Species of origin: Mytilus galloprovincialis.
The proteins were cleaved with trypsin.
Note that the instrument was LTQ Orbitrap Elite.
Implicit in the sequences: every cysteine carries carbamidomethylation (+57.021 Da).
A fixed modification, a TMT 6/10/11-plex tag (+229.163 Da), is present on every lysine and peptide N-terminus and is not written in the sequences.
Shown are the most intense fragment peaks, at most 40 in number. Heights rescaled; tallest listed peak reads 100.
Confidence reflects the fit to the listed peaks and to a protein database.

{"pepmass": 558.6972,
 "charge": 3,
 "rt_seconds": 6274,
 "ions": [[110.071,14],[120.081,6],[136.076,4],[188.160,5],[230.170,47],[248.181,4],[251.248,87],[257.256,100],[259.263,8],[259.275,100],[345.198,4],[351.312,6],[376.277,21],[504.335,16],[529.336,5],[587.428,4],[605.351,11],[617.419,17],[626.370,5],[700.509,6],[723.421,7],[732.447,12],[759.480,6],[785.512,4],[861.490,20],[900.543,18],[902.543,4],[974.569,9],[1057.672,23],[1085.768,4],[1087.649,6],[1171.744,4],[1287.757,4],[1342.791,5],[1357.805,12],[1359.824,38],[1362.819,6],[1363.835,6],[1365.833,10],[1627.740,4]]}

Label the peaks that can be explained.
y1 (376.277) | y2 (504.335) | y3 (617.419) | y4 (732.447) | y5 (861.490) | y6 (974.569) | y7 (1087.649) | b1 (587.428) | b2 (700.509) | b5 (1057.672) | b5^2 (529.336) | tag ion (230.170)

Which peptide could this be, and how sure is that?
KLIEDIQK [99%]

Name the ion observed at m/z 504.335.
m/z 504.335 corresponds to y2, i.e. the last 2 residues (QK), charge 1+.

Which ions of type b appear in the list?
b1, b2 and b5.